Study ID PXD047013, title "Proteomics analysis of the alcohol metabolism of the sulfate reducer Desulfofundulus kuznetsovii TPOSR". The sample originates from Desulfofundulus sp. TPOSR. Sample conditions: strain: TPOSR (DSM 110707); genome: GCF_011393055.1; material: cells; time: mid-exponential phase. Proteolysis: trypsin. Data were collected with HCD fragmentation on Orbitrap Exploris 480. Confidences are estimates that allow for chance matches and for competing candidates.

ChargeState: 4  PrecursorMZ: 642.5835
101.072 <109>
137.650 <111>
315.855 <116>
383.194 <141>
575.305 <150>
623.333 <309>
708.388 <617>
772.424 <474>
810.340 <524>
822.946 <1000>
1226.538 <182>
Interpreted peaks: y10^2 = 623.333 | y12^2 = 708.388 | y13^2 = 772.424 | y14^2 = 822.946 | b9 = 810.340 | Q immonium = 101.072
Best match: HTGGVAGDDITQGLPRVEELFEAR [0.60]
Precursor neutral mass: 2566.305 Da